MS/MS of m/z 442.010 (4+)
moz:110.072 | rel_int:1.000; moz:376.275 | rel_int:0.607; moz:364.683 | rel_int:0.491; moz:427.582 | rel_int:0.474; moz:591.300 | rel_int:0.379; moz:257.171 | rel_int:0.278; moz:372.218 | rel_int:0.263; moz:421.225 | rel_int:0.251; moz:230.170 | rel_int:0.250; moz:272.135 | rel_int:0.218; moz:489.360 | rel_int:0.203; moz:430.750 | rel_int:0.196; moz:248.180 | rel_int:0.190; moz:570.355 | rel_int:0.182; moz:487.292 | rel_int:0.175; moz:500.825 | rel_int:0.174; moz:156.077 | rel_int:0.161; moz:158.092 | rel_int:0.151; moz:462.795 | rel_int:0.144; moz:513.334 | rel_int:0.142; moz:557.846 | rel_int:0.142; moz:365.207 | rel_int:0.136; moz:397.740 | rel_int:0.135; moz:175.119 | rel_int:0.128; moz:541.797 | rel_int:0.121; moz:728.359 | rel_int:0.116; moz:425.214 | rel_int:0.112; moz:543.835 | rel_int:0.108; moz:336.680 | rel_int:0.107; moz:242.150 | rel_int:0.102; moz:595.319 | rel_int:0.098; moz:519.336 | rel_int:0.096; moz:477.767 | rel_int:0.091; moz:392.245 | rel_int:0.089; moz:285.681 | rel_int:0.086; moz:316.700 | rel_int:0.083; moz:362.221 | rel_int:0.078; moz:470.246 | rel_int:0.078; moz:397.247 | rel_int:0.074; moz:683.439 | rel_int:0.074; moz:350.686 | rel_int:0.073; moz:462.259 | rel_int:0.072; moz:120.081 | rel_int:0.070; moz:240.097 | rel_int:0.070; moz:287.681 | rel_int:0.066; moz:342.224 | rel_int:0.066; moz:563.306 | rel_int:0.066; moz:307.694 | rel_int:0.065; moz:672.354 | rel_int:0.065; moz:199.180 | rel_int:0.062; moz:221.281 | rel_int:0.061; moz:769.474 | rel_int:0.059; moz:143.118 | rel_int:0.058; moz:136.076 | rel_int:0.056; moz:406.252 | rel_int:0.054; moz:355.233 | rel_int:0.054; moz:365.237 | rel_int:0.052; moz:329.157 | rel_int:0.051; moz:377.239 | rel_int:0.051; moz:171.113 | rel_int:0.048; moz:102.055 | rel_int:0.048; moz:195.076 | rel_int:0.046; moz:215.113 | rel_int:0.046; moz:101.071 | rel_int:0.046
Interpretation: (tmt)-MTEHLIQLGHK(tmt)
Probability correct: 0.99
Mods: a TMT 6/10/11-plex tag on the N-terminus and a TMT 6/10/11-plex tag on K11; Monoisotopic mass: 1764.0122 Da; Share of listed intensity explained: 55%; From protein: LacI family transcriptional regulator (DQK91_05230, A0A6P1ZLQ6); Position in protein: 170-180; Taxon: Oceanidesulfovibrio marinus; Precursor neutral mass: 1764.011 Da; Stretches of unproven order: M1-T2
Interpreted peaks:
moz:110.072 | rel_int:1.000 | annotation:imm(H); moz:376.275 | rel_int:0.607 | annotation:y1; moz:364.683 | rel_int:0.491 | annotation:b4++; moz:427.582 | rel_int:0.474 | annotation:?; moz:591.300 | rel_int:0.379 | annotation:b3; moz:257.171 | rel_int:0.278 | annotation:y2++; moz:372.218 | rel_int:0.263 | annotation:?; moz:421.225 | rel_int:0.251 | annotation:b5++; moz:230.170 | rel_int:0.250 | annotation:intact tag; moz:272.135 | rel_int:0.218 | annotation:?; moz:489.360 | rel_int:0.203 | annotation:?; moz:430.750 | rel_int:0.196 | annotation:?; moz:248.180 | rel_int:0.190 | annotation:?; moz:570.355 | rel_int:0.182 | annotation:y3; moz:487.292 | rel_int:0.175 | annotation:?; moz:500.825 | rel_int:0.174 | annotation:?; moz:156.077 | rel_int:0.161 | annotation:?; moz:158.092 | rel_int:0.151 | annotation:?; moz:462.795 | rel_int:0.144 | annotation:y6++; moz:513.334 | rel_int:0.142 | annotation:y2; moz:557.846 | rel_int:0.142 | annotation:?; moz:365.207 | rel_int:0.136 | annotation:?; moz:397.740 | rel_int:0.135 | annotation:y5-NH3++; moz:175.119 | rel_int:0.128 | annotation:?; moz:541.797 | rel_int:0.121 | annotation:b7++; moz:728.359 | rel_int:0.116 | annotation:b4; moz:425.214 | rel_int:0.112 | annotation:?; moz:543.835 | rel_int:0.108 | annotation:?; moz:336.680 | rel_int:0.107 | annotation:?; moz:242.150 | rel_int:0.102 | annotation:internal-IQ; moz:595.319 | rel_int:0.098 | annotation:?; moz:519.336 | rel_int:0.096 | annotation:y7++; moz:477.767 | rel_int:0.091 | annotation:b6++; moz:392.245 | rel_int:0.089 | annotation:y8+++; moz:285.681 | rel_int:0.086 | annotation:y3++; moz:316.700 | rel_int:0.083 | annotation:?; moz:362.221 | rel_int:0.078 | annotation:?; moz:470.246 | rel_int:0.078 | annotation:?; moz:397.247 | rel_int:0.074 | annotation:?; moz:683.439 | rel_int:0.074 | annotation:y4; moz:350.686 | rel_int:0.073 | annotation:?; moz:462.259 | rel_int:0.072 | annotation:b2; moz:120.081 | rel_int:0.070 | annotation:?; moz:240.097 | rel_int:0.070 | annotation:?; moz:287.681 | rel_int:0.066 | annotation:?; moz:342.224 | rel_int:0.066 | annotation:y4++; moz:563.306 | rel_int:0.066 | annotation:a3; moz:307.694 | rel_int:0.065 | annotation:?; moz:672.354 | rel_int:0.065 | annotation:?; moz:199.180 | rel_int:0.062 | annotation:?; moz:221.281 | rel_int:0.061 | annotation:?; moz:769.474 | rel_int:0.059 | annotation:?; moz:143.118 | rel_int:0.058 | annotation:internal-LG-CO; moz:136.076 | rel_int:0.056 | annotation:?; moz:406.252 | rel_int:0.054 | annotation:y5++; moz:355.233 | rel_int:0.054 | annotation:internal-LIQ; moz:365.237 | rel_int:0.052 | annotation:?; moz:329.157 | rel_int:0.051 | annotation:?; moz:377.239 | rel_int:0.051 | annotation:?; moz:171.113 | rel_int:0.048 | annotation:internal-LG; moz:102.055 | rel_int:0.048 | annotation:imm(E); moz:195.076 | rel_int:0.046 | annotation:?; moz:215.113 | rel_int:0.046 | annotation:?; moz:101.071 | rel_int:0.046 | annotation:imm(Q)

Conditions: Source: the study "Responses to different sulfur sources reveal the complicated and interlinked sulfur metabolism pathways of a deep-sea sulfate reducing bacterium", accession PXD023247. The sample was prepared from Oceanidesulfovibrio marinus. Conditions of this sample: run type: fraction series; strain: CS1; material: cells. Peptides were generated by digestion with trypsin. The instrument was Q Exactive Plus, and the fragmentation method was HCD.